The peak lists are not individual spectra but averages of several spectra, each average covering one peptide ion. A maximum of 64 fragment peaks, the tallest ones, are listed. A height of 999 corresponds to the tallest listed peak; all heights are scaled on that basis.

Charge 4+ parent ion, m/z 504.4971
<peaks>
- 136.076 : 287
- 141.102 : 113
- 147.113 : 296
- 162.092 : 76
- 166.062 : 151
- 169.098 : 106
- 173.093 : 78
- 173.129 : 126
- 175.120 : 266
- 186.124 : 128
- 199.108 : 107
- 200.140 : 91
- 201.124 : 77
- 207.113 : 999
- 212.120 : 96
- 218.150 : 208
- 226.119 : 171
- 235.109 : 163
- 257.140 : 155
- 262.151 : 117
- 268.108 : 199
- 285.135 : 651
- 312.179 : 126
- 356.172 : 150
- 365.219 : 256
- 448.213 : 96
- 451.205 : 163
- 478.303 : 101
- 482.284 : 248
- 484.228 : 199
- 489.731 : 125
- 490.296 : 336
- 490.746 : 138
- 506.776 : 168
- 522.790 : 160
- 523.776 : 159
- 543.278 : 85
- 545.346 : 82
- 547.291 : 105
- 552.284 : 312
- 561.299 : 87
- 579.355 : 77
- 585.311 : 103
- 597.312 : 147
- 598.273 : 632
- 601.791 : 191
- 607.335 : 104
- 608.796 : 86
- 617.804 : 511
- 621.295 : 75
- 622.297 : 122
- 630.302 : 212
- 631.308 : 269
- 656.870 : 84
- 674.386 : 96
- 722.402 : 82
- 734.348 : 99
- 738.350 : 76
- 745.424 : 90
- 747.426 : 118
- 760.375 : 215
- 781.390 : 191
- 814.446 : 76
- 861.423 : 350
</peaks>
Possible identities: {"FHAGANVGC[Carbamidomethyl]GRDH[Carbamidomethyl]TLFAK": 0.85, "FHAGANVGC[Carbamidomethyl]GRD[Carbamidomethyl]HTLFAK": 0.10}
Positional isomers that this scan does not fully resolve.
Mods: carbamidomethylation on C9 and carbamidomethylation on H13; Molecular formula: C87H131N29O25S; Calculated mass: 2013.9592 Da; Bond coverage: 11 of 17; Protein match: Large ribosomal subunit protein bL27 (rpmA, P0A7L8); Location: 45-62; Taxon: Escherichia coli; Order taken from the database: F1-H2, G4-A5, V7-G8, C9-G10, R11-H13
Fragment assignments under the best match: 147.113 -> y1, 200.140 -> y2-18, 201.124 -> y2-17, 218.150 -> y2, 257.140 -> a2, 285.135 -> b2, 356.172 -> b3, 365.219 -> y3, 478.303 -> y4, 484.228 -> b5, 522.790 -> y8^2, 579.355 -> y5, 598.273 -> b6, 622.297 -> y10-18^2, 631.308 -> y10^2

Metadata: This sample is of Escherichia coli origin. The fragments were produced by HCD.